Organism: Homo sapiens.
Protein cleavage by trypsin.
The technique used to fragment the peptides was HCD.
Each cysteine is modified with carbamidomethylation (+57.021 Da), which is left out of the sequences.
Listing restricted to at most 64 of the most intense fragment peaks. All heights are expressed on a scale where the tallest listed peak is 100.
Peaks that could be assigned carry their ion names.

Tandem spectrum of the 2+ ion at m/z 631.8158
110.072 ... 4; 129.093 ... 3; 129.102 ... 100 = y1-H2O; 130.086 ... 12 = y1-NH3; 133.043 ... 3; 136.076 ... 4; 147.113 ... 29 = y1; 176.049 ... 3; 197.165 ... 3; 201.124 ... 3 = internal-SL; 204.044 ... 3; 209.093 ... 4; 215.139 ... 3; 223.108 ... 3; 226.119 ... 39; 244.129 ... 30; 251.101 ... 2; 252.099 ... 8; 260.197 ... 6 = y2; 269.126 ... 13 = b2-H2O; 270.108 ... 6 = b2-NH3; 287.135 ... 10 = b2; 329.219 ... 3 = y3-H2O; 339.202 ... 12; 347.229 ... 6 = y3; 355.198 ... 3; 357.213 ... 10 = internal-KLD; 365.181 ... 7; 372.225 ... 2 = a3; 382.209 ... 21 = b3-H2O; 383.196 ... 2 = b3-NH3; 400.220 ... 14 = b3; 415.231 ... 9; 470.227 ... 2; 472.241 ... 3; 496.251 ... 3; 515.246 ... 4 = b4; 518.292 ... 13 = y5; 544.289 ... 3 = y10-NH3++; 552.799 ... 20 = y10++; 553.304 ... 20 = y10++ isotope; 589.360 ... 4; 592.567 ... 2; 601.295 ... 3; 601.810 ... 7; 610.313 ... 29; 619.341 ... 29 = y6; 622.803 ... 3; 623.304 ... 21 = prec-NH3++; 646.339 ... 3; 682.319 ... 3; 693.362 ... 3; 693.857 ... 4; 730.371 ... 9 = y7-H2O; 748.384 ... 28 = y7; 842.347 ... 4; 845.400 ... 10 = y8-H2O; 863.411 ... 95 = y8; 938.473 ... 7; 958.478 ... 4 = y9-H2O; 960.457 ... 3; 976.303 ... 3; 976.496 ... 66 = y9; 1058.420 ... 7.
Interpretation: (+43.01)-DKLDETGNSLK (near certain, 99%)
Modified residues: carbamylation on the N-terminus; Calculated mass: 1261.6150 Da; Error: +1.6 ppm; Bond coverage: 9 of 10; Species: Homo sapiens; Precursor neutral mass: 1261.617 Da; Order not shown by the fragments: G7-N8